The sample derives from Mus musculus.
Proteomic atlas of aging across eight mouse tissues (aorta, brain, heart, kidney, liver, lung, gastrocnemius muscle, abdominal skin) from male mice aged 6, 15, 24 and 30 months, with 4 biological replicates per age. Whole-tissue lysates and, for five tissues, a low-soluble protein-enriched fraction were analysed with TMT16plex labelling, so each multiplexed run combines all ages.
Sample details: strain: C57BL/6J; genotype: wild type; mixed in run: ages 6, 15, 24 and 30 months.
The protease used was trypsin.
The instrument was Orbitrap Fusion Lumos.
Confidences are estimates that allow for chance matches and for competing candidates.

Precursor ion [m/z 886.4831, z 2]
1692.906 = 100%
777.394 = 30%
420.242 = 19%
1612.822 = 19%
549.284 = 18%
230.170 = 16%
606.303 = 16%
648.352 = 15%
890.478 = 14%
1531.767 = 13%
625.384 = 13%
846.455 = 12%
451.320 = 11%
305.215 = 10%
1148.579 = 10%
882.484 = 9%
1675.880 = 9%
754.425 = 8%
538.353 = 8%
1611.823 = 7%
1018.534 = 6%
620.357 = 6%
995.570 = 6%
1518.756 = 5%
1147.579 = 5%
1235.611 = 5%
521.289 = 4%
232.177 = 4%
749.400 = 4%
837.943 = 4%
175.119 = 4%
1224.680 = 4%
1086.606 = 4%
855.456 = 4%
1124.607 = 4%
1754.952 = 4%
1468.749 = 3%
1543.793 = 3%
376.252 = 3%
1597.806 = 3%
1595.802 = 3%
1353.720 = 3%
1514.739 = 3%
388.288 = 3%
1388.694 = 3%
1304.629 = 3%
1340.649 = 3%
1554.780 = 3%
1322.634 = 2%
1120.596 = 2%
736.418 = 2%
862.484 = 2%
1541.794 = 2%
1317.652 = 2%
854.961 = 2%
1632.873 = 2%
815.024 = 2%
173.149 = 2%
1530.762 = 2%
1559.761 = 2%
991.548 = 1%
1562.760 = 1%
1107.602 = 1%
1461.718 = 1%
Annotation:
451.320 y1+ +K[+304.2071]
538.353 y2+ +S
625.384 y3+ +S
754.425 y4+ +E
882.484 y5+ +Q
995.570 y6+ +I
1124.607 y7+ +E
420.242 b1+ +[+304.2071]-D
549.284 b2+ +E
648.352 b3+ +V
777.394 b4+ +E
890.478 b5+ +I
1018.534 b6+ +Q
1147.579 b7+ +E
736.418 y4-H2O+
1304.629 b9-NH3+
521.289 a2+
620.357 a3+
749.400 a4+
862.484 a5+
305.215 whole tag
Sequence: [+304.2071]-DEVEIQESSK[+304.2071]
ID confidence: 0.99
Next best: none found
PTMs: a TMTpro tag on the N-terminus and a TMTpro tag on K10
Molecular formula: C63[13C]14H128N14[15N]4O28
Share of listed intensity explained: 40%
Cleavages seen: 9 of 9
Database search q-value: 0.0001
Protein match: Titin (Ttn, A2ASS6)
Species: Mus musculus
Observed mass: 1770.952 Da
Residues the ladder does not order: none